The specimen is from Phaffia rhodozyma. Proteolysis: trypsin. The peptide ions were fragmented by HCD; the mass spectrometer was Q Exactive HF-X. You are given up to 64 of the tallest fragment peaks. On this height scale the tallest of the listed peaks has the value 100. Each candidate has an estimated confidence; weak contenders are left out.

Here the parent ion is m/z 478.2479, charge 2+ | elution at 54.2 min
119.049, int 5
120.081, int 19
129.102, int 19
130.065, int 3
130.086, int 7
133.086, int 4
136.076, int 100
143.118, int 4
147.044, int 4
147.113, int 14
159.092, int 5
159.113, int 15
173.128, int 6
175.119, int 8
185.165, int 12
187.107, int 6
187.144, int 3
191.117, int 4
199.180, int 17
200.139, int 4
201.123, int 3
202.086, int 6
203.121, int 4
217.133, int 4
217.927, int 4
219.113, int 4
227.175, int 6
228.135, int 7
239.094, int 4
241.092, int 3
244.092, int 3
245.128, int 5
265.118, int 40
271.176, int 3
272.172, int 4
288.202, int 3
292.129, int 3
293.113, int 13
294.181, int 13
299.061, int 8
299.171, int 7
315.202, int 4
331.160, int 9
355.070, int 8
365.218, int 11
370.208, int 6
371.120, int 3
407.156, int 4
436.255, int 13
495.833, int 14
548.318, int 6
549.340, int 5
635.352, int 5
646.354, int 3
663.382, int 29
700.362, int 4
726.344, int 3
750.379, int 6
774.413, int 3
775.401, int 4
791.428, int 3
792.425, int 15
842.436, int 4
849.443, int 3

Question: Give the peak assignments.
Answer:
mz,ion
147.11,y1 +K
294.18,y2 +F
365.22,y3 +A
436.26,y4 +A
549.34,y5 +L
663.38,y6 +N
792.43,y7 +E
293.11,b2 +YE
407.16,b3 +N
129.10,y1-H2O
130.09,y1-NH3
646.35,y6-NH3
774.41,y7-H2O
775.40,y7-NH3
265.12,a2
191.12,internal AF-CO
200.14,internal NL-CO
219.11,internal AF
228.14,internal NL
244.09,internal EN
299.17,internal NLA
370.21,internal NLAA
120.08,immonium F
136.08,immonium Y

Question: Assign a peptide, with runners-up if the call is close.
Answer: YENLAAFK
Probability correct: 0.99

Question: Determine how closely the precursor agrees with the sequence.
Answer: +0.2 ppm, based on a calculated m/z of 478.2478.

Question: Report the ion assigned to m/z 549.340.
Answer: At m/z 549.340 the ion is y5, which denotes the last 5 residues (LAAFK), charge 1+.